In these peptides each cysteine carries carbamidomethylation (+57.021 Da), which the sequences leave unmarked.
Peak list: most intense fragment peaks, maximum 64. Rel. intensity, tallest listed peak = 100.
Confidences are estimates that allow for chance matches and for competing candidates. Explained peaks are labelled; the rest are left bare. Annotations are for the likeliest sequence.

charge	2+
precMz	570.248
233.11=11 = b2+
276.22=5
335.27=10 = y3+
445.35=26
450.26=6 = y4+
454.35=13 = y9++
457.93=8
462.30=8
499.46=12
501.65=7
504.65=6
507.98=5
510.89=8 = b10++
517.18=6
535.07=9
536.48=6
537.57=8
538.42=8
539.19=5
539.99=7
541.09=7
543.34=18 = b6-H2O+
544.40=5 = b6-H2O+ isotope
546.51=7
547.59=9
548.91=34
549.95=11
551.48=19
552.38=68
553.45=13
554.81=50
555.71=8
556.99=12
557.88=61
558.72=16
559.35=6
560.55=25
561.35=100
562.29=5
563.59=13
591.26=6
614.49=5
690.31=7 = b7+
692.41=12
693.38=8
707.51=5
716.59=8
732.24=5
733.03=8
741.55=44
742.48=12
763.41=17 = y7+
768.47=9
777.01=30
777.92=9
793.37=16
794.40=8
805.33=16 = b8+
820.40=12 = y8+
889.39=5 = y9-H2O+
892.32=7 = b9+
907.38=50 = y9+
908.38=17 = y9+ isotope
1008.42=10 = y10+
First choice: MTSGPSEDSKT
ID confidence: 99%
PTMs: none
Calculated mass: 1138.4812 Da
Share of listed intensity explained: 21%
Bond coverage: 8 of 10
Protein: Holocytochrome c-type synthase (CGI_10004088, K1PBV7)
Protein positions: 285-295
Residues whose order the peaks leave open: P5-E7

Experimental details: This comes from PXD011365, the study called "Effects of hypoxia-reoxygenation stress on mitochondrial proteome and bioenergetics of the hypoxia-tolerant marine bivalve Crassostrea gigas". The sample was obtained from Magallana gigas. Sample conditions: material: gill mitochondria; extract: phosphoprotein-enriched mitochondrial proteins. Protease: trypsin. Fragment m/z values are accurate only to about 0.5.